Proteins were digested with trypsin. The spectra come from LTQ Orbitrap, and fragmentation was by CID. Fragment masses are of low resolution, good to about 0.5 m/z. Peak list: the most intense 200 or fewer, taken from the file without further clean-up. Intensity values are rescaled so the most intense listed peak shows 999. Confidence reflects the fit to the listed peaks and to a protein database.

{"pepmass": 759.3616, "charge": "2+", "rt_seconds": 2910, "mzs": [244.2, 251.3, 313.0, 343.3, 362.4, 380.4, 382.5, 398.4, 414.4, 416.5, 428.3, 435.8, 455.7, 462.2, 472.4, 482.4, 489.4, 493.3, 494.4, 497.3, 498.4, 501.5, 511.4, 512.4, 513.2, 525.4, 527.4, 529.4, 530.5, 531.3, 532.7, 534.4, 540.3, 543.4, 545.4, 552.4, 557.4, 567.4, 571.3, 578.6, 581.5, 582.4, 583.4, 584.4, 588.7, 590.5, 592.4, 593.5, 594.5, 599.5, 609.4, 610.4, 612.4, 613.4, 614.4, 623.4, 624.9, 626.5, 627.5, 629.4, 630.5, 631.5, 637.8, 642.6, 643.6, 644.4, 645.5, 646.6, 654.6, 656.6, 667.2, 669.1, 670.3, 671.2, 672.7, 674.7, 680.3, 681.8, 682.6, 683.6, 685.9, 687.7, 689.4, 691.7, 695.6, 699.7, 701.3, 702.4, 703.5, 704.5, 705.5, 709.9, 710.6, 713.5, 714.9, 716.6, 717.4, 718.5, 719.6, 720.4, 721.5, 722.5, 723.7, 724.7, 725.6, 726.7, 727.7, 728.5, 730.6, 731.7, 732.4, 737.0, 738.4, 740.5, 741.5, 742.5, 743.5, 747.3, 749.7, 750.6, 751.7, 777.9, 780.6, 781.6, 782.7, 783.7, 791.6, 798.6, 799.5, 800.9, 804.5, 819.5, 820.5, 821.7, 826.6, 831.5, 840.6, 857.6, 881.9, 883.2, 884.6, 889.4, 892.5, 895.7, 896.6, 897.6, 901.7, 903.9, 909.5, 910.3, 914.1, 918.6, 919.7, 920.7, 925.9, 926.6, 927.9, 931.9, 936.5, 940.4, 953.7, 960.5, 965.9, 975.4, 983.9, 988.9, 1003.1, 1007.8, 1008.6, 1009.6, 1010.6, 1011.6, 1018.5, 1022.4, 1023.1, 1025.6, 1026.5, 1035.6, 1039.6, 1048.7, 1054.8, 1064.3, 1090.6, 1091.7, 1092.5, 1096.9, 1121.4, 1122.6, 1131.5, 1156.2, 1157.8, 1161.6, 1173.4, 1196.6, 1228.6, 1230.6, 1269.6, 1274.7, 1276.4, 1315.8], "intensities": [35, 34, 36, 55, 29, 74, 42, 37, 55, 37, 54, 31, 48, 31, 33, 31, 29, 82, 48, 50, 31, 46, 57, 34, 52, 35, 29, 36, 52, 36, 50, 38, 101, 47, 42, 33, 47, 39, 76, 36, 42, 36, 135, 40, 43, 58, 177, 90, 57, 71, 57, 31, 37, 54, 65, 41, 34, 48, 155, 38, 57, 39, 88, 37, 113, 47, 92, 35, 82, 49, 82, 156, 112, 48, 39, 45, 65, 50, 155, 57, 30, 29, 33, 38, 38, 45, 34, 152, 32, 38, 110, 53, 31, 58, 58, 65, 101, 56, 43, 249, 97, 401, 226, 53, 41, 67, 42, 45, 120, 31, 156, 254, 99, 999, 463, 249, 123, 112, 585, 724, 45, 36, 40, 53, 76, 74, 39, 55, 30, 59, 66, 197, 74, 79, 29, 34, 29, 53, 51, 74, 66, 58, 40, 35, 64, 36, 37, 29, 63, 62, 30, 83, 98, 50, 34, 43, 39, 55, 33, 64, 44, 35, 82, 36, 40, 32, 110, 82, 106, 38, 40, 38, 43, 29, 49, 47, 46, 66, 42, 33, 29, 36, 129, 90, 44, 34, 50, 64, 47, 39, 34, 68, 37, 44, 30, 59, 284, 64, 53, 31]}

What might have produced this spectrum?
#1 QDLAD(cam)VVQVC(cam)EGK [90%]

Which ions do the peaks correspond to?
y4 (493.3); y5 (592.4); y6 (720.4); y7 (819.5); y8 (918.6); y9 (1090.6); y10 (1161.6); y11 (1274.7); y11^2 (637.8); b2 (244.2); b4 (428.3); b8 (926.6); b9 (1025.6); y6-18 (702.4); b5-17 (583.4); b9-17 (1008.6); precursor-18^2 (750.6); b5-17 13C (584.4); y5 13C (593.5); y6-18 13C (703.5); y6 13C (721.5); y7 13C (820.5); b9-17 13C (1009.6); y9 13C (1091.7)

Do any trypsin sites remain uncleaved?
Zero missed sites.

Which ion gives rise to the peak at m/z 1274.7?
m/z: 1274.7 | Ion: y11 | Description: the last 11 residues (LADVVQVCEGK), charge 1+

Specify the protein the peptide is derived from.
Cytoplasmic dynein 1 heavy chain 1 (Dync1h1, Q9JHU4), residues 4427 to 4439.